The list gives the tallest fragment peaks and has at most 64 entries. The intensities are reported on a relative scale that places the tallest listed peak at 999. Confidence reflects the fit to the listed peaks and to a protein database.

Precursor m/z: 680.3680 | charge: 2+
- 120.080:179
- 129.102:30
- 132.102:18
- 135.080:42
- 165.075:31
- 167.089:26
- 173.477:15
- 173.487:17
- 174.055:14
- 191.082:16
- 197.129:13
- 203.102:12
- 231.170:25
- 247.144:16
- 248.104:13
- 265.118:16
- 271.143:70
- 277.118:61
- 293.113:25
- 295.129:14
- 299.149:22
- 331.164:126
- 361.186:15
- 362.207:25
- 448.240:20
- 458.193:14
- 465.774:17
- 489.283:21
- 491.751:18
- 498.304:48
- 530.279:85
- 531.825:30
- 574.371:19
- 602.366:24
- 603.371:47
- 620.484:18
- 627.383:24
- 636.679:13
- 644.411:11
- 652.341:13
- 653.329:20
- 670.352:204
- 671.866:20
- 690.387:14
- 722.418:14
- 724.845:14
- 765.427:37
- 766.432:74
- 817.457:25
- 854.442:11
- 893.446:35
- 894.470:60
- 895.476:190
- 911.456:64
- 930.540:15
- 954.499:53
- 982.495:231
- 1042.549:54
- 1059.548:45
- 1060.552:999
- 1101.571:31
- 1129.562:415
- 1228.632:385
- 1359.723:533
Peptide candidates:
1. RILDGDPSGAFVL [firm]
Theoretical neutral mass: 1358.7194 Da
Backbone bonds with an ion: 7 of 12
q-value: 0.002
Protein: Protocadherin-16 (DCHS1, Q96JQ0)
Order taken from the database: R1-D4, G5-D6, P7-S8
Fragment matches:
132.102: y1
231.170: y2
690.387: y7
498.304: b4
670.352: b6
854.442: b8
911.456: b9
982.495: b10
491.751: b10^2+
1129.562: b11
1228.632: b12
652.341: b6-H2O
653.329: b6-NH3
893.446: b9-H2O
954.499: a10
1101.571: a11
1359.723: prec
120.080: immonium F

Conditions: Sample from Homo sapiens. The peptides went into the measurement without being digested by a protease. Spectrometer: Orbitrap Fusion.